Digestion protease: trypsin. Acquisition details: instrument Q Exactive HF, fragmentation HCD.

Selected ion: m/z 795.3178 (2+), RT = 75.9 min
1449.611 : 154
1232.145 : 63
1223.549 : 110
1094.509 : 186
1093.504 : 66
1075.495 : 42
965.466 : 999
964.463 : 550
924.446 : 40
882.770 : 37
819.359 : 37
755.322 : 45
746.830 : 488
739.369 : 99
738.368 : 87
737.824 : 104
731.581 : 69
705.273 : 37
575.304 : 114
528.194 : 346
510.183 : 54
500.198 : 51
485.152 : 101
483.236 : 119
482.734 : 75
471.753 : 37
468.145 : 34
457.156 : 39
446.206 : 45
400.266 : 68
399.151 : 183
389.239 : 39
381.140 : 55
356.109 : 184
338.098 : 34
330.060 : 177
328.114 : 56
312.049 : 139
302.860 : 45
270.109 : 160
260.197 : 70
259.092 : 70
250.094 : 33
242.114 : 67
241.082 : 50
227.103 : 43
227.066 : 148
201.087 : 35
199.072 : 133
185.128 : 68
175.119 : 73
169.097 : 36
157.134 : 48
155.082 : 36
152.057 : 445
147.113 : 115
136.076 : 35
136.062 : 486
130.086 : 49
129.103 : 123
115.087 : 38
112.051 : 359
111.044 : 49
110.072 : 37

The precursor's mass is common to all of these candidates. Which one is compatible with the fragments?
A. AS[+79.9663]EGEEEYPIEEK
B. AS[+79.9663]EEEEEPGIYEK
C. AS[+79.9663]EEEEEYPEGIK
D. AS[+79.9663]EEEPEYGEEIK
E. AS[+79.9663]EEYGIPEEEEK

D, peptide AS[+79.9663]EEEPEYGEEIK. Matched b and y ions per candidate: 1 for A, 4 for B, 5 for C, 8 for D and 2 for E.

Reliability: high, 99%
Marked peaks:
147.113: y1
260.197: y2
389.239: y3
575.304: y5
738.368: y6
964.463: y8
482.734: y8^2
1093.504: y9
129.103: y1-18
130.086: y1-17
1075.495: y9-18
270.109: b3-98
399.151: b4-98
528.194: b5-98
705.273: internal PEYGEE
136.076: Y immonium